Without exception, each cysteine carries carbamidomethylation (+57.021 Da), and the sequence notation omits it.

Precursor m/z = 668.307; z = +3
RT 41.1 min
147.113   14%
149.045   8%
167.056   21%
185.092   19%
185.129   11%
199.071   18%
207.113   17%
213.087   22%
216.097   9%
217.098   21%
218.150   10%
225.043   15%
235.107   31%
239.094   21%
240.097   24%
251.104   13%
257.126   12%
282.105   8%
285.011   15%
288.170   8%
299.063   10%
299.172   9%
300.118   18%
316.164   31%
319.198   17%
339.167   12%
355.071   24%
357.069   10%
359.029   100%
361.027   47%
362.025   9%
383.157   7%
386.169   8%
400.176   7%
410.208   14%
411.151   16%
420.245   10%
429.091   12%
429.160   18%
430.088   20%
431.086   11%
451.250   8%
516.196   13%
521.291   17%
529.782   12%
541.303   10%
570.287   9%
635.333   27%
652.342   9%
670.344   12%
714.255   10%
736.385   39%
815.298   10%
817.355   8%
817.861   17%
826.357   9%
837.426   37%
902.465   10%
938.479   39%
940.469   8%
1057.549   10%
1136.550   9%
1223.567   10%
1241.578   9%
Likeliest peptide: FSVPDSESSETTTNTTTAK (secure)
Modifications: none
Molecular formula: C82H131N21O37
Calculated monoisotopic mass: 2001.9015 Da
Intensity explained: 38%
Backbone bonds with an ion: 11 of 18
Species: Homo sapiens
Neutral mass: 2001.899 Da
Stretches of unproven order: F1-S2, V3-E7, S8-E10
Assignments:
y9	938.479
y7	736.385
y8	837.426
b3-H2O	316.164
b2	235.107
y6	635.333
b2-H2O	217.098
int(PDS)	300.118
int(PDSE)	429.160
y3	319.198
y5	521.291
a2	207.113
y1	147.113
y8-H2O 2+	410.208
int(PDSES)	516.196
y4	420.245
y2	218.150
y12-H2O	1223.567
y11-H2O	1136.550
y16-H2O 2+	826.357
y12	1241.578

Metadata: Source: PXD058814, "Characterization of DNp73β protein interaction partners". Taxonomy: Homo sapiens. Recorded for this sample: strain: Saos-2; material: cells; extract: co-immunoprecipitate. Proteins were subjected to digestion with trypsin. Acquired on Q Exactive HF with HCD.